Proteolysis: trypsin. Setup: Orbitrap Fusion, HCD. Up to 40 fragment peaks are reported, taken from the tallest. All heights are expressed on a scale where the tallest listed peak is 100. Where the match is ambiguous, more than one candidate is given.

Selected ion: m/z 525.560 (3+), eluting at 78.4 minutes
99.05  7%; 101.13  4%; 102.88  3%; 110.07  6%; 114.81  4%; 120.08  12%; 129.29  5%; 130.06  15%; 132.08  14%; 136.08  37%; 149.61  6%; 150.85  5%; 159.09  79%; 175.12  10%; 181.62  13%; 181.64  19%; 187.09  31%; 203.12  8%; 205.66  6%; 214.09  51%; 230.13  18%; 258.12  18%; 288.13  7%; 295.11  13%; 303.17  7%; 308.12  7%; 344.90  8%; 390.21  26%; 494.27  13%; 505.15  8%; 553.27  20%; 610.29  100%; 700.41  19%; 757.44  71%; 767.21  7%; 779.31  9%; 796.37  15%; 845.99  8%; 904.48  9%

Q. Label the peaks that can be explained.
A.
175.12: y1
303.17: y2
390.21: y3
553.27: y4
610.29: y5
796.37: y6
258.12: b2
230.13: a2
308.12: internal GYS
136.08: Y immonium
159.09: W immonium

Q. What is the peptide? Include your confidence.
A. {"AWYDNEWGYSQR": 0.99}